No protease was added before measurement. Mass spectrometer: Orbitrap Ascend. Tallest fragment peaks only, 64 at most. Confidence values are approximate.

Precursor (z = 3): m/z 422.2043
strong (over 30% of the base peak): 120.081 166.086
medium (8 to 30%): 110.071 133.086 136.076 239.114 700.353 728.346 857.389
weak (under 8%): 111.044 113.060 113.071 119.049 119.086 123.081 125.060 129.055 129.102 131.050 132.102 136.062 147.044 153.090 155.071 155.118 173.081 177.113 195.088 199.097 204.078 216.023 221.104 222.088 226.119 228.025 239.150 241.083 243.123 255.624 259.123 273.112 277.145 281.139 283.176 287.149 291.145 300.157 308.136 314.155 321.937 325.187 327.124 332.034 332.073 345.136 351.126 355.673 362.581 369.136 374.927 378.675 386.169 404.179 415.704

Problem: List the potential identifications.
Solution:
1. THDRAFEELF, probability 99%

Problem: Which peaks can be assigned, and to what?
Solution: 120.081 -> imm F, 166.086 -> y1, 857.389 -> b7, 728.346 -> b6, 239.114 -> b2, 110.071 -> imm H, 700.353 -> a6, 291.145 -> b5++, 221.104 -> b2-H2O, 355.673 -> b6-H2O++, 255.624 -> b4++

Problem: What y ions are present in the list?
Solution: y1.

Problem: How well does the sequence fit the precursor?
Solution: From the calculated m/z, 422.2034, an error of +2.1 ppm follows.